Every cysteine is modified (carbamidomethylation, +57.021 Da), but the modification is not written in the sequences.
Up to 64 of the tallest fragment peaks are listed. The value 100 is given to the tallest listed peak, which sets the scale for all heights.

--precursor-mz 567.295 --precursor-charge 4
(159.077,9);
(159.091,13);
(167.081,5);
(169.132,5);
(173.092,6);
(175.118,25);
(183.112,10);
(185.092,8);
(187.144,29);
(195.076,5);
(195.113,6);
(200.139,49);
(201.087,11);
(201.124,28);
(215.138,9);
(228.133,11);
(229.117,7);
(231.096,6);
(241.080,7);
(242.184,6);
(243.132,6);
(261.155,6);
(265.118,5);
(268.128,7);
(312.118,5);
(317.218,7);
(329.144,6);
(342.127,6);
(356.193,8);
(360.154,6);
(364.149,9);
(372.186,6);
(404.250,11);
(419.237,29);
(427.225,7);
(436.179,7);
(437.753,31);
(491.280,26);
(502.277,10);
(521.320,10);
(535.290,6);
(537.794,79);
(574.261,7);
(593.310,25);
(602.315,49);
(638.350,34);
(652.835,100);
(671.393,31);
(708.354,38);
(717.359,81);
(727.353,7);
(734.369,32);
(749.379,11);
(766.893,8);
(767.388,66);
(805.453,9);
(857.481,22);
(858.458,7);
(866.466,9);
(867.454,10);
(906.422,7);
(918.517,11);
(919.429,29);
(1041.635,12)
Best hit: LKEYAEVETEAEWIRPFR
Estimated probability: 0.99
Modifications: none; Formula: C104H156N26O31; Theoretical neutral mass: 2265.1430 Da; Backbone bonds with an ion: 10 of 17; Observed mass: 2265.151 Da; Order not fixed by the main ion series: L1-K2, E3-E6, W13-R15, P16-F17
Peak identities:
(159.077,9) = ?;
(159.091,13) = W immonium;
(167.081,5) = ?;
(169.132,5) = ?;
(173.092,6) = int. AE-CO;
(175.118,25) = y1;
(183.112,10) = ?;
(185.092,8) = ?;
(187.144,29) = ?;
(195.076,5) = ?;
(195.113,6) = ?;
(200.139,49) = ?;
(201.087,11) = int. AE;
(201.124,28) = int. EV-CO;
(215.138,9) = ?;
(228.133,11) = ?;
(229.117,7) = int. EV;
(231.096,6) = int. ET;
(241.080,7) = ?;
(242.184,6) = b2;
(243.132,6) = ?;
(261.155,6) = ?;
(265.118,5) = ?;
(268.128,7) = ?;
(312.118,5) = ?;
(317.218,7) = ?;
(329.144,6) = ?;
(342.127,6) = ?;
(356.193,8) = ?;
(360.154,6) = ?;
(364.149,9) = int. EYA;
(372.186,6) = ?;
(404.250,11) = ?;
(419.237,29) = y3;
(427.225,7) = ?;
(436.179,7) = ?;
(437.753,31) = y6 2+;
(491.280,26) = ?;
(502.277,10) = y7 2+;
(521.320,10) = ?;
(535.290,6) = ?;
(537.794,79) = y8 2+;
(574.261,7) = ?;
(593.310,25) = y9-H2O 2+;
(602.315,49) = y9 2+;
(638.350,34) = ?;
(652.835,100) = y10 2+;
(671.393,31) = y5-NH3;
(708.354,38) = y11-H2O 2+;
(717.359,81) = y11 2+;
(727.353,7) = ?;
(734.369,32) = b6;
(749.379,11) = ?;
(766.893,8) = y12 2+;
(767.388,66) = ?;
(805.453,9) = ?;
(857.481,22) = y6-NH3;
(858.458,7) = ?;
(866.466,9) = ?;
(867.454,10) = ?;
(906.422,7) = ?;
(918.517,11) = ?;
(919.429,29) = ?;
(1041.635,12) = ?
Probably mixed in: NIQAEEM[+15.9949]VEFSSGLK [z=3] - b2 228.133; y3 317.218; b3 356.193; y4 404.250; b4 427.225; y5 491.280; y6 638.350; y7 767.388

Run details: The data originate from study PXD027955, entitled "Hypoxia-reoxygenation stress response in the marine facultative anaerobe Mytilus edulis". The origin of the sample is Mytilus edulis. The sample: material: digestive gland mitochondria; extract: phosphoprotein enrichment; treatment: normoxic control. Digest: trypsin. The instrument used was Q Exactive.